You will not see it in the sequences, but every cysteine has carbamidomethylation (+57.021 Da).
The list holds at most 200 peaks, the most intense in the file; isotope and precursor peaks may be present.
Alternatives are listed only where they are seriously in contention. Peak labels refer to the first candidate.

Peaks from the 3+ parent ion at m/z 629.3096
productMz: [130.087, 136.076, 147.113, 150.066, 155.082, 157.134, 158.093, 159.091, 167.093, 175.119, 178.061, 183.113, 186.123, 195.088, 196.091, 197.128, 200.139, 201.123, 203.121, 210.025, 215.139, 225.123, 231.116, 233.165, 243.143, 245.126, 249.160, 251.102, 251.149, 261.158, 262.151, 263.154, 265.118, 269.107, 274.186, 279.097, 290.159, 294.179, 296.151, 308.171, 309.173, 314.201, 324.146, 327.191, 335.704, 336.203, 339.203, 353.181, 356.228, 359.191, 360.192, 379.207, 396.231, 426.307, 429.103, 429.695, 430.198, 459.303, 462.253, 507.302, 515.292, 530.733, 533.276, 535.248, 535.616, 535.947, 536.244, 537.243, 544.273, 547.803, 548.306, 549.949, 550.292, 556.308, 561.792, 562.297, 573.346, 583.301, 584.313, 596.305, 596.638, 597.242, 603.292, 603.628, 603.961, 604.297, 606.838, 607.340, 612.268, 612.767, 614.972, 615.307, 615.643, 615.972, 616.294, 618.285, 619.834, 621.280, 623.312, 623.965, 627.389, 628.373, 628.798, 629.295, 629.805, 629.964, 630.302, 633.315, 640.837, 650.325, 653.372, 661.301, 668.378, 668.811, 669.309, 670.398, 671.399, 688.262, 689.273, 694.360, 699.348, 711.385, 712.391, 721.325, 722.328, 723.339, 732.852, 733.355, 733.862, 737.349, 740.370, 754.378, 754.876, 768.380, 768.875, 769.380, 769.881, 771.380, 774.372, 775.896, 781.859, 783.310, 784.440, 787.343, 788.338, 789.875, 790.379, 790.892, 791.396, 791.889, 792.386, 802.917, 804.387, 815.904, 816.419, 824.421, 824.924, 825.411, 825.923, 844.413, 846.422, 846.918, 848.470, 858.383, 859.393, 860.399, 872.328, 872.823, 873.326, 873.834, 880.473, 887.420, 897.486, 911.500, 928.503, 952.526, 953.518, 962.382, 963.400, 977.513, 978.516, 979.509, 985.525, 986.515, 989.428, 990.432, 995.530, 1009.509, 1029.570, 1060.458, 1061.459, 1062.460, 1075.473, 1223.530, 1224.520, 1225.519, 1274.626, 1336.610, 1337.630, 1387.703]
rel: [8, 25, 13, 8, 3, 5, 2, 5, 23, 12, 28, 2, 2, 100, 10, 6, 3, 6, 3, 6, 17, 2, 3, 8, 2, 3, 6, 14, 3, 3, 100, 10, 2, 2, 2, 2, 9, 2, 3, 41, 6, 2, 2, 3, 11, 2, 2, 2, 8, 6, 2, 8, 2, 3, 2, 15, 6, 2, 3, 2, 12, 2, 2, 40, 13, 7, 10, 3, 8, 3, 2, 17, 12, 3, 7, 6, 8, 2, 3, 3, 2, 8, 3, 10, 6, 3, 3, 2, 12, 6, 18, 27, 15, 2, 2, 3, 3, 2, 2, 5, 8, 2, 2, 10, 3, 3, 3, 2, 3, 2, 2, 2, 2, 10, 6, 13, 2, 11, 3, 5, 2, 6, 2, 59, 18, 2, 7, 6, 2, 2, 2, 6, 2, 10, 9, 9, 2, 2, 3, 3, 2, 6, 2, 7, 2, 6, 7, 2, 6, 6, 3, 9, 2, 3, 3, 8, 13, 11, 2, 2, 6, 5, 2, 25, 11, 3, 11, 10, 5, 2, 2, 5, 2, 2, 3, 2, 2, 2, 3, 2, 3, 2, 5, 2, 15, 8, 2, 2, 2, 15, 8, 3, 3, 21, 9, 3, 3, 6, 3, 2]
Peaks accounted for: y1 +R at 175.119, y2 +S at 262.151, y5 +GTD at 535.248, y6 +W at 721.325, y7 +H at 858.383, y7^2 at 429.695, y8 +M at 989.428, y9 +A at 1060.458, y9^2 at 530.733, y10 +Y at 1223.530, y10^2 at 612.268, y11 +I at 1336.610, y11^2 at 668.811, y13^2 +AK(carb) at 789.875, y14^2 +L at 846.422, b2 +GH at 195.088, b3 +L at 308.171, b4 +A at 379.207, b8 at 897.486, b10^2 +MH at 583.301, y1-NH3 at 158.093, y2-NH3 at 245.126, b3-H2O at 290.159, b5-NH3 at 533.276, b8-NH3 at 880.473, a2 at 167.093, p-H2O^3 at 623.312, int(AK(carb)) at 243.143, int(HL) at 251.149, int(MH) at 269.107, int(HW-CO) at 296.151, int(HW) at 324.146, int(LAK(carb)) at 356.228, immonium Y at 136.076, immonium W at 159.091, b2 13C at 196.091, y2 13C at 263.154, b3 13C at 309.173, y7^2 13C at 430.198, y10^2 13C at 612.767, y11^2 13C at 669.309, y6 13C at 722.328, y13^2 13C at 790.379, y14^2 13C at 846.918, y7 13C at 859.393, y7 13C2 at 860.399, y8 13C at 990.432, y9 13C at 1061.459, y9 13C2 at 1062.460
Candidate: GHLAK(carb)IYAMHWGTDSR (very high, 99%)
Mods: carbamylation on K5
Bond coverage: 12 of 15

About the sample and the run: The sample was obtained from Homo sapiens. Recorded for this sample: strain: LoVo. Peptides were produced with trypsin as the protease. Ions fragmented via HCD.